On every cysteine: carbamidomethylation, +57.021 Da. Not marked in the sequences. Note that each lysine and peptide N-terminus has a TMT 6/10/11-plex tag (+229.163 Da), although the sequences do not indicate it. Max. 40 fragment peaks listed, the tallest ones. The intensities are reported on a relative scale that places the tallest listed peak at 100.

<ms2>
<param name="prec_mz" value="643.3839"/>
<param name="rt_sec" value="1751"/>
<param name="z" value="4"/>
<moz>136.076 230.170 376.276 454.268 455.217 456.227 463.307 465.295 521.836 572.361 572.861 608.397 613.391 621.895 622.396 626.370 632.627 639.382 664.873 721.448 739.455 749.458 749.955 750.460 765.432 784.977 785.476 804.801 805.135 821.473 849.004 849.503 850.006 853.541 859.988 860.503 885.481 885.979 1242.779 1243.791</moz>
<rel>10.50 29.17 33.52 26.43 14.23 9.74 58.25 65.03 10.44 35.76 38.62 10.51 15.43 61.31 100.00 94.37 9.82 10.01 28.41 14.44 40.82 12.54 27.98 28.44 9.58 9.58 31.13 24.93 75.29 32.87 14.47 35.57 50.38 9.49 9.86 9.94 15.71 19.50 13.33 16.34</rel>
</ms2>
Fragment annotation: none made
Possible identities: unassigned

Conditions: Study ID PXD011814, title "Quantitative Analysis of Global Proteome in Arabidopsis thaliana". Taxon: Arabidopsis thaliana. Enzymatic digestion was performed using trypsin. MS2 spectra: HCD, acquired on Q Exactive.